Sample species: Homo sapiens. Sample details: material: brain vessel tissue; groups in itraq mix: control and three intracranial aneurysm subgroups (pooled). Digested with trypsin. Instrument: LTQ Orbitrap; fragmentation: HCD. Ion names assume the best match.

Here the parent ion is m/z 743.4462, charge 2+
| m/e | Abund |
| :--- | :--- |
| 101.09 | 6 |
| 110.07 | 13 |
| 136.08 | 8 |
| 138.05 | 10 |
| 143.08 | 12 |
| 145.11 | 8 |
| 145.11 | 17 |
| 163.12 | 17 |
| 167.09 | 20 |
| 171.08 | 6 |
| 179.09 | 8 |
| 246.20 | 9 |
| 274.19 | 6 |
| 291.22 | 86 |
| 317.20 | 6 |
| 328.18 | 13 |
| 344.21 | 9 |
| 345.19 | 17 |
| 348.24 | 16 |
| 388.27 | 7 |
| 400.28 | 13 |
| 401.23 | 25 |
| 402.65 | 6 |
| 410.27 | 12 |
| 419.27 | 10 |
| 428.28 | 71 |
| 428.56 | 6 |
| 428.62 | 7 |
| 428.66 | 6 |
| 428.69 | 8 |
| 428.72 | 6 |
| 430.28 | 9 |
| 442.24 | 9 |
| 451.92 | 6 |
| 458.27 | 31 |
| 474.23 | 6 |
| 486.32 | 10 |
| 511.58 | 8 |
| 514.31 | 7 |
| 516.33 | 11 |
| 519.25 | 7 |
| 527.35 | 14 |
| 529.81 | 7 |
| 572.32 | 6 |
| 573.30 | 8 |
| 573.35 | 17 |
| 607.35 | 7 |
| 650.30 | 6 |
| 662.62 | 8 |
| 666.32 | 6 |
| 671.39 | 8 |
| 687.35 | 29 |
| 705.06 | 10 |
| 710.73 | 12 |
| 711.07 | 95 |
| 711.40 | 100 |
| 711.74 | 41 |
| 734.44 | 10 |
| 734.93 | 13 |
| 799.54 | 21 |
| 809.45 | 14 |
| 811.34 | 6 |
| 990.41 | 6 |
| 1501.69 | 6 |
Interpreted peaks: 291.22 y(1); 428.28 y(2); 527.35 y(3); 799.54 y(4); 400.28 y(4)^2; 345.19 b(2); 458.27 b(3); 572.32 b(4); 687.35 b(5); 529.81 b(7)^2; 274.19 y(1)-17; 410.27 y(2)-18; 317.20 a(2); 430.28 a(3); 734.44 p-18^2; 734.93 p-17^2; 110.07 imm H
Peptide matches: {"[iTRAQ4plex]-AELNDK[iTRAQ4plex]VHK[iTRAQ4plex]": "99%"}
Mods: an iTRAQ 4-plex tag on the N-terminus, an iTRAQ 4-plex tag on K6 and an iTRAQ 4-plex tag on K9
Chemical formula: C57[13C]9H112N17[15N]3O18
Calculated mass: 1484.8676 Da
Intensity explained: 36%
Bonds covered: 7 of 8
Residues the ladder does not order: A1-E2